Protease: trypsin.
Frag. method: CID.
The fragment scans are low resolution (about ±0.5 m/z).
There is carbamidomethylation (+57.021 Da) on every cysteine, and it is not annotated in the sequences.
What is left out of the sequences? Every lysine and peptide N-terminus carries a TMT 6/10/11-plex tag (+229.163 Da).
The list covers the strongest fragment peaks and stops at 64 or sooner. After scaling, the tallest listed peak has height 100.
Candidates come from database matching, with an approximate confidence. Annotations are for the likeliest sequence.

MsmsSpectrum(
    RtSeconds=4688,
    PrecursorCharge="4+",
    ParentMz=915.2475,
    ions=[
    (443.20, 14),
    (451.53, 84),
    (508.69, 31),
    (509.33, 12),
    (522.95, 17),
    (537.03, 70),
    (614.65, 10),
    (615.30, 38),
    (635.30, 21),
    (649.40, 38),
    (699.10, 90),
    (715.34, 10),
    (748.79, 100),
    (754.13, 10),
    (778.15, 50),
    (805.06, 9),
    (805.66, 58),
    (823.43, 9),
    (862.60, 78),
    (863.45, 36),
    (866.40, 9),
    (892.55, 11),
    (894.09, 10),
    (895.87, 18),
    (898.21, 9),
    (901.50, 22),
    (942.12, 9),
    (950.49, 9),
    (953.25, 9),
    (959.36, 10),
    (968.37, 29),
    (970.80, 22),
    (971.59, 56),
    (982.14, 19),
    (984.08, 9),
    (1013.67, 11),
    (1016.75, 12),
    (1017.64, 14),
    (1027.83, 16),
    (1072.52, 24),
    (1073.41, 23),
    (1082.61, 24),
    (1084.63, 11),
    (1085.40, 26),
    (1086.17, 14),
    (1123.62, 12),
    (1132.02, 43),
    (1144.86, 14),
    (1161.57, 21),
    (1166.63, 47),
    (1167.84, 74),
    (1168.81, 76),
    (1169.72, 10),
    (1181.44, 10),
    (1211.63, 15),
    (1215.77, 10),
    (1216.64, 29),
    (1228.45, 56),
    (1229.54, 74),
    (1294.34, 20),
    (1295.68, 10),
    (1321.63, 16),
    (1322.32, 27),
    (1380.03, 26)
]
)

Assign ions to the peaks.
ion	m/z
y4	443.20
y6 +TK	901.50
y7^2 +D	508.69
y9 +PD	1228.45
y15^2	968.37
y18^2 +VID	1132.02
y19^2 +V	1181.44
y20^2 +A	1216.64
b4	715.34
b5 +K	1072.52
b5^2	537.03
b8^2 +PGA	649.40
b9^2 +V	699.10
b11^2 +VI	805.06
b12^2 +D	862.60
b14^2 +CG	970.80
b15^2 +I	1027.83
b16^2 +N	1084.63
b18^2 +YV	1215.77
b20^2 +PD	1321.63
b10^2 or y18-18^3	748.79

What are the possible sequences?
GEWIKPGAVVIDCGINYVPDDTKPNGR
Match confidence: near certain
Other candidates: none in contention

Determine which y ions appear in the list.
y4, y6, y7, y9, y15, y18, y19 and y20.

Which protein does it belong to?
C-1-tetrahydrofolate synthase, cytoplasmic (Mthfd1, Q922D8, Mus musculus), residues 224 to 250.